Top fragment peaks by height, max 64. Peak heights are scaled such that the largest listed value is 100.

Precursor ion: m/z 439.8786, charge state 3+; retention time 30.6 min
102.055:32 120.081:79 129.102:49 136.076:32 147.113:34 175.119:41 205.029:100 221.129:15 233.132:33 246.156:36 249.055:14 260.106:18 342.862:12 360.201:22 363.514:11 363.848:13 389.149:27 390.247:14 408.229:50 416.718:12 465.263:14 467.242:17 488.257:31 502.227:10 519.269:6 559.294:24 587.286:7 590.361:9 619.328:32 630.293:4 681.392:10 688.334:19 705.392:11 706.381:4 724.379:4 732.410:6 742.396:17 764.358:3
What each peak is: 175.119 is y1; 246.156 is y2; 360.201 is y3; 488.257 is y4; 559.294 is y5; 688.334 is y6; 260.106 is b2; 389.149 is b3; 630.293 is b5; 102.055 is immonium E
Possible identities:
1. MQELQEAQNAR (0.99)
PTMs: none
Chemical formula: C52H88N18O20S
Intensity explained: 29%
Bonds covered: 8 of 10
Species: Mus musculus
Stretches of unproven order: M1-Q2, L4-Q5

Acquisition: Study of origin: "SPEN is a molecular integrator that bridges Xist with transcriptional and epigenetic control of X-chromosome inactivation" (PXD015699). Biological source: Mus musculus. Conditions of this sample: material: nuclear extract; extract: GFP-trap immunoprecipitate. Cleaved with trypsin. Acquired on Q Exactive HF-X with HCD.